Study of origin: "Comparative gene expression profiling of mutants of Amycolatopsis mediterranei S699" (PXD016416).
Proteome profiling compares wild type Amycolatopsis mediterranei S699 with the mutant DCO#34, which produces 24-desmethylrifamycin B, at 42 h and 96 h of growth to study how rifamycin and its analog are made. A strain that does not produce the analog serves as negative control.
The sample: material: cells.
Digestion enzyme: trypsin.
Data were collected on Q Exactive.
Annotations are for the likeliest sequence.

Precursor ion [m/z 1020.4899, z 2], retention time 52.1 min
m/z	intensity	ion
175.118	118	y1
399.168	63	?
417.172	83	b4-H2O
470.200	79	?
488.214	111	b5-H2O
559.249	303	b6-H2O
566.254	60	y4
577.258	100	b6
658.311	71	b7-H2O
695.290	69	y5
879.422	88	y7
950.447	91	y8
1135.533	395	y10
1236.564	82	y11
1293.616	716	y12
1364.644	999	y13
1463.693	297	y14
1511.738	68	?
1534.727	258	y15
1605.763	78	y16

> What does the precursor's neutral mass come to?
2038.965 Da, found by subtracting 1.00728 from the m/z and multiplying the difference by 2.

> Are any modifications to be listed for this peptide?
Negative.

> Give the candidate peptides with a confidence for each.
EGFTAAVAGTGQAALEEFDR
Probability correct: 99%

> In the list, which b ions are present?
b6.

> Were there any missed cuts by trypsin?
None.

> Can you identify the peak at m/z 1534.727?
The m/z 1534.727 peak is y15, meaning the last 15 residues (AVAGTGQAALEEFDR), charge 1+.

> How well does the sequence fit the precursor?
The mass error is +2.8 ppm, as the calculated m/z is 1020.4871.